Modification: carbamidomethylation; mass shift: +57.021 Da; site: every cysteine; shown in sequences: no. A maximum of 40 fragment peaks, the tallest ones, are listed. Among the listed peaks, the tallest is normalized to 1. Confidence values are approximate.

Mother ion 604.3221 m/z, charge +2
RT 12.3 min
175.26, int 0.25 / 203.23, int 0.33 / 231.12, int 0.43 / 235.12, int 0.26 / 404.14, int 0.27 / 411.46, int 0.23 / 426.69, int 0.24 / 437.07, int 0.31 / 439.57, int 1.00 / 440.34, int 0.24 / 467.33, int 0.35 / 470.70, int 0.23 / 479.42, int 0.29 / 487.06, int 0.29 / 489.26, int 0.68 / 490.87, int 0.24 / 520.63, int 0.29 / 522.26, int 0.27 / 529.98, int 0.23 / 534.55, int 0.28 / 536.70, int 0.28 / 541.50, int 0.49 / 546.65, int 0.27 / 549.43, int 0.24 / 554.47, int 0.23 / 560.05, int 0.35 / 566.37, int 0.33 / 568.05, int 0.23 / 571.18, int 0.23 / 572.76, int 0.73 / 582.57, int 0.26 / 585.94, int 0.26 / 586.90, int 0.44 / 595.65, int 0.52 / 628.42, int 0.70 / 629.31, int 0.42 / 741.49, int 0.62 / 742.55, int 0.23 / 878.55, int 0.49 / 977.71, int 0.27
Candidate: VMVHLSHGTAR
Est. probability: 99%
Modified residues: none
Chemical formula: C51H86N18O14S
Calculated monoisotopic mass: 1206.6292 Da
Mass error: +0.4 ppm
Bond coverage: 7 of 10
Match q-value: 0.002
Precursor neutral mass: 1206.630 Da
Order taken from the database: V1-M2, G8-A10
Peak labels: 628.42: y6, 489.26: y9^2+, 741.49: y7, 595.65: precursor-18^2+, 878.55: y8, 541.50: y5, 231.12: b2, 467.33: b4, 203.23: a2, 977.71: y9, 404.14: y4, 175.26: y1, 742.55: y7 isotope

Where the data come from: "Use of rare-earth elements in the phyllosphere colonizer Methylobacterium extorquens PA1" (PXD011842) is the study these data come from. The biological source of the sample is Methylorubrum extorquens PA1. The sample: strain: PA1; material: bacterial cells. Enzymatic digestion was performed using trypsin. Instrument: Orbitrap Fusion; fragmentation: HCD. Fragments were measured at unit resolution, so match them within 0.5 m/z.